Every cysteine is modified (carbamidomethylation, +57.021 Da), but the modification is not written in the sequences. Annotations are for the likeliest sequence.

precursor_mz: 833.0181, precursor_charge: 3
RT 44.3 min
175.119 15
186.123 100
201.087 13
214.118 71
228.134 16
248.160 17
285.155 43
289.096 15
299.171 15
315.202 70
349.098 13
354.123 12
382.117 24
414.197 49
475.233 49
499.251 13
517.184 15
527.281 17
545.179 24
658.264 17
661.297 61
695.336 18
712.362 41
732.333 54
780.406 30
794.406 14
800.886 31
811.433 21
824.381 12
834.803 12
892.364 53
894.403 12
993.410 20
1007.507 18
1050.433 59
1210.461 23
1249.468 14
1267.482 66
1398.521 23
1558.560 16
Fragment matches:
mz,ion
186.123,a_2
201.087,int. AE
214.118,b_2
228.134,int. IN
285.155,b_3
289.096,int. QC
299.171,int. INA
315.202,y_3
349.098,int. CMG
414.197,b_4
475.233,y_4
527.281,b_5
661.297,y_6
695.336,b_7-NH3
712.362,b_7
732.333,y_7
794.406,b_8-NH3
811.433,b_8
834.803,y_15-H2O²⁺
892.364,y_8
993.410,y_9
1050.433,y_10
1210.461,y_11
1249.468,y_12-H2O
1267.482,y_12
1398.521,y_13
1558.560,y_14
Peptide call: NVAEINAVQCMGCGTCAGECPAK
Chance of being right: 99%
Not ruled out: none in contention
Modified residues: only the fixed ones
Calculated mass: 2496.0324 Da
Error: +0.0 ppm
Share of listed intensity explained: 80%
Precursor neutral mass: 2496.032 Da
Order not fixed by the main ion series: N1-V2, N6-A7, G18-E19, P21-K23

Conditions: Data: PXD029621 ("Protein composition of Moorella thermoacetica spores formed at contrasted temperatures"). Origin (species): Moorella thermoacetica ATCC 39073. Spores lysed by bead beating, proteins given a short SDS-PAGE migration and in-gel trypsin digestion; nanoLC C18 75-min gradient on a Q Exactive Plus, data-dependent HCD, label-free spectral counting. Recorded for this sample: strain: ATCC 39073; material: spores; treatment: sporulation at 55 °C; medium: meat liver agar; extract: total spore protein extract. The digestion used trypsin. The instrument was Exactive Plus, and the fragmentation method was HCD.